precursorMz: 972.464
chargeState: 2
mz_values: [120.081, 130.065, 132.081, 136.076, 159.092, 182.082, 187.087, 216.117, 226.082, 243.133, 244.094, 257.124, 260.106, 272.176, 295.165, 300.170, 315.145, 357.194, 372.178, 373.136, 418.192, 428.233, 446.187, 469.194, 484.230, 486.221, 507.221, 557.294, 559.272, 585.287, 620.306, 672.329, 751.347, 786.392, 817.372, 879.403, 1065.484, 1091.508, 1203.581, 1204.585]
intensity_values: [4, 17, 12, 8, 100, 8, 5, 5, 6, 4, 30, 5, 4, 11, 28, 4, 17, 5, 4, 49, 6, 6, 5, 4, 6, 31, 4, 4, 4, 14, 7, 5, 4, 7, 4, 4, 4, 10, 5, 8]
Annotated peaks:
ion	m/z
imm(W)	159.092
b3	373.136
b4	486.221
b2	244.094
y2	295.165
int. AGW	315.145
b5	585.287
int. WI-28	272.176
b9	1091.508
y1	182.082
b10	1204.585
imm(Y)	136.076
int. AGWI	428.233
b2-18	226.082
b6	672.329
int. QQ	257.124
int. GWI	357.194
int. MAGW	446.187
int. WI	300.170
b4-17	469.194
int. SYQQ	507.221
int. EL	243.133
int. MAG	260.106
b7-18	817.372
int. EEL	372.178
a5	557.294
Candidates, best first:
- NEELVSYQQLMAGWIY, confident
PTMs: none; Molecular formula: C89H130N20O27S; Theoretical neutral mass: 1942.9135 Da; Explained intensity: 81%; Protein: Nucleoside diphosphate kinase (ndk, P31103); Taxon: Bacillus subtilis; Neutral mass: 1942.913 Da

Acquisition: The biological source of the sample is Bacillus subtilis subsp. subtilis str. 168. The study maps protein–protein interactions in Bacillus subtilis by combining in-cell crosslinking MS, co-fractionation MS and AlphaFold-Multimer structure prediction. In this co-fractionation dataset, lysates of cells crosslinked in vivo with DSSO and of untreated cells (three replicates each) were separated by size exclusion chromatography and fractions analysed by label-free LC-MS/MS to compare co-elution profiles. Peptides were produced with trypsin as the protease. The mass spectrometer was Q Exactive.